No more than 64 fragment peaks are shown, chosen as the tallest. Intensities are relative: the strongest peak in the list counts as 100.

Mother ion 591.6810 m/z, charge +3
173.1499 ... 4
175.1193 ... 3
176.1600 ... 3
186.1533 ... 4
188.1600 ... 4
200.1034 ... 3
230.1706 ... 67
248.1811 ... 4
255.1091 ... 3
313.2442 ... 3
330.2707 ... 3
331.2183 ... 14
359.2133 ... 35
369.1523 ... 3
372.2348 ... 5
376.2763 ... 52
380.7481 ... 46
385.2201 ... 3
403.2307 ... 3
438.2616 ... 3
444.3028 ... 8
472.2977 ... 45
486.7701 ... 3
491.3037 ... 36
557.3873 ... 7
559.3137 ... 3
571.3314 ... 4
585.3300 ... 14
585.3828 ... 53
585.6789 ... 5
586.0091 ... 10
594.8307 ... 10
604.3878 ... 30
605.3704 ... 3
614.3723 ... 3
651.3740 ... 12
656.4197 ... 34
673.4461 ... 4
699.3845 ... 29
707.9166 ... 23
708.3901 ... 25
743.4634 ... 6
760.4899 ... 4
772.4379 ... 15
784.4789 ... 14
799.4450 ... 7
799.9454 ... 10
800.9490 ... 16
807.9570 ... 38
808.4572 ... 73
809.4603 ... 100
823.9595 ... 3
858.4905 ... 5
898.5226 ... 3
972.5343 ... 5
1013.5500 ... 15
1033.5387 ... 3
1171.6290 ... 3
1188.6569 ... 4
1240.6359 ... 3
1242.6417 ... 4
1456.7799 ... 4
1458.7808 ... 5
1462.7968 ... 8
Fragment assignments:
ion	m/z
y1	376.2763
y2	491.3037
y3	604.3878
y4	760.4899
y4^2+	380.7481
y5^2+	438.2616
y7^2+	559.3137
y8	1188.6569
y8^2+	594.8307
y9^2+	651.3740
y10^2+	707.9166
b1	359.2133
b2	472.2977
b3	585.3828
b4	656.4197
b5	784.4789
b6	898.5226
b7	1013.5500
b8^2+	585.3300
b10^2+	699.3845
y4-17	743.4634
y4-17^2+	372.2348
y5-17	858.4905
y6-17	972.5343
y6-17^2+	486.7701
y8-17	1171.6290
a1	331.2183
a2	444.3028
a3	557.3873
precursor-18^3+	585.6789
precursor-17^3+	586.0091
internal-AQ	200.1034
internal-DRL	385.2201
whole tag	230.1706
Ranked matches:
- (+229.16)-ELIAQNDRLDK(+229.16)	99%
PTMs: a TMT 6/10/11-plex tag on the N-terminus and a TMT 6/10/11-plex tag on K11
Chemical formula: C71[13C]8H135N19[15N]2O24
Monoisotopic mass: 1772.0198 Da
Intensity explained: 63%
Cleavages seen: 10 of 10
Measured neutral mass: 1772.021 Da
Order not shown by the fragments: none

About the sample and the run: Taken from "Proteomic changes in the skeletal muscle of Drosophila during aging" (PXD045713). Material from Drosophila melanogaster was analysed. The sample: run type: fraction series; strain: w1118; material: thorax (skeletal muscle), male; mixed conditions: age 1 week and 8 weeks; fraction: 14. The protein sample was treated with trypsin for digestion. Spectra from Orbitrap Fusion, fragmentation method HCD.